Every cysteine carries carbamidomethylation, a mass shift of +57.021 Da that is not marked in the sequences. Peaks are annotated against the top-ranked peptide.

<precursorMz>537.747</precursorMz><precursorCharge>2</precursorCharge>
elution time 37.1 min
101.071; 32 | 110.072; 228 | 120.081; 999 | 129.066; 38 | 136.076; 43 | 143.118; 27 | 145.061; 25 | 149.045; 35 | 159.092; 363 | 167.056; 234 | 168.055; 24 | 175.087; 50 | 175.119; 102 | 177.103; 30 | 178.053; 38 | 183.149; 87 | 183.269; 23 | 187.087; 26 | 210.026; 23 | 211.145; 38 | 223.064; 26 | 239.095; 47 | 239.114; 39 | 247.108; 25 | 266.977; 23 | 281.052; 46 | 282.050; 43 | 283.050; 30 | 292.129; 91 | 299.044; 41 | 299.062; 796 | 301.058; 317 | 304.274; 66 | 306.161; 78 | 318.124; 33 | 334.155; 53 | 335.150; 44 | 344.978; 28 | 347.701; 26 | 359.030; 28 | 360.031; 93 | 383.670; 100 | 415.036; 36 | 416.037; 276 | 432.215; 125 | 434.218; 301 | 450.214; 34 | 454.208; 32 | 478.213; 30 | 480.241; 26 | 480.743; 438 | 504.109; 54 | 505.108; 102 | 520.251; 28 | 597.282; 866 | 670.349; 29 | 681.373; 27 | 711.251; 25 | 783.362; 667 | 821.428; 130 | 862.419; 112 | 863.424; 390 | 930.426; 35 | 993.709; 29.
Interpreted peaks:
- 175.119: y1
- 335.150: y2
- 434.218: y3
- 597.282: y4
- 783.362: y5
- 930.426: y6
- 145.061: b2
- 292.129: b3
- 478.213: b4
- 318.124: y2-NH3
- 383.670: y5-NH3 2+
- 450.214: a4
- 306.161: int. FW-CO
- 334.155: int. FW
- 120.081: imm F
- 136.076: imm Y
- 159.092: imm W
Putative peptide: SGFWYVCR (high, 99%)
Modified residues: only the fixed ones
Matched intensity: 46%
Cleavages seen: 6 of 7
Order taken from the database: S1-G2

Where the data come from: The sample is from Homo sapiens. The sample: strain: U2OS; material: cells; method: Q Exactive HF; fraction: F5. The proteins had been digested by trypsin. Dissociation method: HCD.